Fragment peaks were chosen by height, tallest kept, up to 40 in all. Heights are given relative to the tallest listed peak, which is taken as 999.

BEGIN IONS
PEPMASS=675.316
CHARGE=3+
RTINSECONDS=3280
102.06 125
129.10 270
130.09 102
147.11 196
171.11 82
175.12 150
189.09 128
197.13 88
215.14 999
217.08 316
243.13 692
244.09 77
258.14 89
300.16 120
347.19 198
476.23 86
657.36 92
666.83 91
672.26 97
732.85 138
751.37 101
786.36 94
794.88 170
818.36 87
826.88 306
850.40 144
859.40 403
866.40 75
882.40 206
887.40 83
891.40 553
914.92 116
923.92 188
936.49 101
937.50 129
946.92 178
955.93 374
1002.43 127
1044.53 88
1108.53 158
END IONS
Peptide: IEEGMDQINKDM[+15.9949]KEAEK [high, 99%]
PTMs: oxidation on M12; Formula: C82H138N22O33S2; Theoretical neutral mass: 2022.9238 Da; Intensity explained: 74%; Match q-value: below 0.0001; Observed mass: 2022.926 Da
Fragment matches:
- y1, 147.11
- y3, 347.19
- y4, 476.23
- y6, 751.37
- y9, 1108.53
- y12(2+), 732.85
- y14(2+), 826.88
- y15(2+), 891.40
- y16(2+), 955.93
- b2, 243.13
- y1-H2O, 129.10
- y1-NH3, 130.09
- y2-H2O, 258.14
- y9-CH4SO, 1044.53
- y11-NH3(2+), 666.83
- y14-CH4SO(2+), 794.88
- y15-CH4SO(2+), 859.40
- y15-H2O(2+), 882.40
- y16-CH4SO(2+), 923.92
- y16-H2O(2+), 946.92
- a2, 215.14
- internal DQ, 244.09
- Imm-E, 102.06

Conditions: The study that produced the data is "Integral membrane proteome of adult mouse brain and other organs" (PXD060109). The specimen is from Mus musculus. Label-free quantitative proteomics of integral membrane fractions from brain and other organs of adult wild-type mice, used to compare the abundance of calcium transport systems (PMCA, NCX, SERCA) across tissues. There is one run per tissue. Recorded for this sample: genotype: wild type; material: forebrain; extract: integral membrane fraction (carbonate-extracted); time: adult. Proteolysis was carried out with trypsin.